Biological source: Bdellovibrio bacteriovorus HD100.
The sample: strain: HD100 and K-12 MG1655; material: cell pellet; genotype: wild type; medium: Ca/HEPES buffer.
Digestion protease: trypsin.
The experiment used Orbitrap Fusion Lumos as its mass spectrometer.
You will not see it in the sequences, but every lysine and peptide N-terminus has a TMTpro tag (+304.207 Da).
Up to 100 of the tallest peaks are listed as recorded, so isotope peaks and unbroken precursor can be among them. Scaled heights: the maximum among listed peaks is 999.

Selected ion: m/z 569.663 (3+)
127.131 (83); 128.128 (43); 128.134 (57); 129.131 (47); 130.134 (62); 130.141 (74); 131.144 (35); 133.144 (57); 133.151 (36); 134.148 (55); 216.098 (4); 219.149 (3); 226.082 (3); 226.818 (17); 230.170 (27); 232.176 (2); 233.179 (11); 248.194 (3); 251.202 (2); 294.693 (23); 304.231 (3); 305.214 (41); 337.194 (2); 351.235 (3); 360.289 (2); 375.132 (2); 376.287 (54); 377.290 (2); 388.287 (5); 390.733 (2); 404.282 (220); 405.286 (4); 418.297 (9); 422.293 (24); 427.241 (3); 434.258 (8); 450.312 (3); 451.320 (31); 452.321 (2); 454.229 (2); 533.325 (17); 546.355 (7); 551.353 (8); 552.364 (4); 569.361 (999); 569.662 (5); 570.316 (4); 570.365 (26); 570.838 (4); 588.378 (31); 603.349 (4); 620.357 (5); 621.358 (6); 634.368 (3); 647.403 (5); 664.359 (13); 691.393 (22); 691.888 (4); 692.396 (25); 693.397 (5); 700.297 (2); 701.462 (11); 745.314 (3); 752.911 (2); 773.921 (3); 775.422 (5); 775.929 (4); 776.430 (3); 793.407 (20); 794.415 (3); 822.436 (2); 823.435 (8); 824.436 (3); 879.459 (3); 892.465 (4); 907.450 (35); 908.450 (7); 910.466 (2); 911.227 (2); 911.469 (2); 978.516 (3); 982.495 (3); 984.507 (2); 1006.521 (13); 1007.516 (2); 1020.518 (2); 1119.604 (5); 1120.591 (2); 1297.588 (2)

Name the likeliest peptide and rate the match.
EVMENVLHK
Confidence: 0.99
Close rivals: none

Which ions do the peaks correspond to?
127.131 -> reporter ion | 128.128 -> reporter ion | 128.134 -> reporter ion | 129.131 -> reporter ion | 130.134 -> reporter ion | 130.141 -> reporter ion | 131.144 -> reporter ion | 133.144 -> reporter ion | 133.151 -> reporter ion | 134.148 -> reporter ion | 294.693 -> y2++ | 305.214 -> intact tag | 351.235 -> y3++ | 375.132 -> internal MEN | 434.258 -> b1 | 451.320 -> y1 | 452.321 -> y1 M+1 | 533.325 -> b2 | 569.662 -> prec+++ | 570.365 -> y2-H2O | 588.378 -> y2 | 664.359 -> b3 | 701.462 -> y3 | 793.407 -> b4 | 794.415 -> b4 M+1 | 879.459 -> a5 | 907.450 -> b5 | 908.450 -> b5 M+1 | 1006.521 -> b6 | 1007.516 -> b6 M+1 | 1119.604 -> b7

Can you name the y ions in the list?
y1, y2 and y3.

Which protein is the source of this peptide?
Putative membrane protein (Bd2150, Q6ML68), residues 133 to 141.